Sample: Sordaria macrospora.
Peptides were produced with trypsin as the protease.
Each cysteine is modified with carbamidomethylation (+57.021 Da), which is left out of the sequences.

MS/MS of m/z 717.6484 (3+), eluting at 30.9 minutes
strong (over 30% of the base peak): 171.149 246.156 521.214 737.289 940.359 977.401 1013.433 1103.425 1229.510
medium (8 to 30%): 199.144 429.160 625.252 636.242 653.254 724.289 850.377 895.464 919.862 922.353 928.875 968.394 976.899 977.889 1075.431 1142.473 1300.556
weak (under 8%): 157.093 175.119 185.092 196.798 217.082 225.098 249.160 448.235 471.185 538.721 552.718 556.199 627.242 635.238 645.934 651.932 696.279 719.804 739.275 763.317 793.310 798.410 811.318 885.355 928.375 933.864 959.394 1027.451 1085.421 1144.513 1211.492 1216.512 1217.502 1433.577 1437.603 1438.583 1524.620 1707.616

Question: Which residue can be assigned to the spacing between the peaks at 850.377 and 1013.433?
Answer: Gap of 163.056 observed, consistent with residue mass 163.063 for tyrosine (Y).

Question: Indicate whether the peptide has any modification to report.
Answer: No reportable modification.

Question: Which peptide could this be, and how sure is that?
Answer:
* VVPSEDSHASEYITDCDAR	almost certain

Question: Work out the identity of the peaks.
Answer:
  171.15 a(2)
  175.12 y(1)
  185.09 int. PS
  199.14 b(2)
  217.08 int. SE
  225.10 int. SH
  246.16 y(2)
  429.16 int. PSED
  521.21 y(4)
  636.24 y(5)
  653.25 int. PSEDSH
  737.29 y(6)
  850.38 y(7)
  919.86 y(16)-NH3++
  928.38 y(16)++
  968.39 y(17)-NH3++
  976.90 y(17)++
  1013.43 y(8)
  1142.47 y(9)
  1211.49 y(10)-H2O
  1229.51 y(10)
  1300.56 y(11)
  1437.60 y(12)

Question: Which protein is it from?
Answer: Probable Xaa-Pro aminopeptidase P (SMACR_08089, A0A8S8ZKU6), residues 96 to 114.

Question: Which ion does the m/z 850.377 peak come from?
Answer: m/z 850.377, ion y(7), the last 7 residues (ITDCDAR), charge 1+.

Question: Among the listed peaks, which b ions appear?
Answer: b2.